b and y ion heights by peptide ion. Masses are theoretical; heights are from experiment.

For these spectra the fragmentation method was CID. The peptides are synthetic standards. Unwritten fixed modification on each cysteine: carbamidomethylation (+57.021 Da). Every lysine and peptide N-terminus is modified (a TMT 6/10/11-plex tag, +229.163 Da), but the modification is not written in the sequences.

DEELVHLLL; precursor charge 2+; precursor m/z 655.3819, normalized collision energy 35
• 533.293/999 b_7^2+
• 476.750/779 b_6^2+
• 589.835/619 b_8^2+
• 815.435/290 b_5
• 952.494/60 b_6
• 495.329/50 y_4
• 716.366/40 b_4
• 603.282/20 b_3

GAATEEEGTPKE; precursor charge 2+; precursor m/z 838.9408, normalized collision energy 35
• 602.371/999 y_3
• 760.440/629 y_5
• 1075.510/529 b_9
• 765.414/519 b_11^2+
• 917.441/440 b_7
• 788.399/390 b_6
• 659.356/340 b_5
• 889.483/310 y_6
• 1018.525/220 y_7
• 974.463/200 b_8
• 429.266/170 b_3
• 1248.616/150 y_9
• 530.314/130 b_4
• 1147.568/120 y_8
• 358.229/110 b_2
• 703.419/90 y_4
• 1319.653/90 y_10
• 660.330/70 y_10^2+
• 505.318/60 y_2
• 287.192/50 b_1
• 1390.690/40 y_11
• 445.245/20 y_6^2+
• 1172.563/20 b_10
• 574.288/10 y_8^2+

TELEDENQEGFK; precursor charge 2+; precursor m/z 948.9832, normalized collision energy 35
• 817.414/999 b_5
• 1080.552/619 y_7
• 580.366/440 y_3
• 1317.601/290 b_9
• 1195.579/270 y_8
• 702.387/260 b_4
• 460.260/230 b_2
• 376.276/160 y_1
• 709.408/160 y_4
• 1437.706/160 y_10
• 573.345/150 b_3
• 1188.558/150 b_8
• 1324.622/140 y_9
• 1060.500/120 b_7
• 837.467/90 y_5
• 1521.691/90 b_11
• 523.344/80 y_2
• 1374.622/70 b_10
• 331.218/60 b_1
• 1566.749/60 y_11
• 719.357/30 y_10^2+
• 951.510/30 y_6

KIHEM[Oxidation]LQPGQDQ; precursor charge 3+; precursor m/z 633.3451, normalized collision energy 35
• 677.899/999 b_7^2+
• 544.236/270 y_5
• 818.966/230 b_10^2+
• 876.479/170 b_11^2+
• 613.870/70 b_6^2+
• 754.937/50 b_9^2+
• 262.103/20 y_2
• 557.328/10 b_5^2+

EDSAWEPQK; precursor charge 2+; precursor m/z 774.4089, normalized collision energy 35
• 601.387/999 y_3
• 947.431/739 b_6
• 474.240/430 b_2
• 1074.578/260 y_7
• 818.388/210 b_5
• 632.309/200 b_4
• 376.276/190 y_1
• 730.430/190 y_4
• 916.509/130 y_5
• 561.272/110 b_3
• 359.213/90 b_1
• 1172.542/70 b_8
• 1189.605/70 y_8
• 987.546/60 y_6
• 504.334/40 y_2
• 1044.484/20 b_7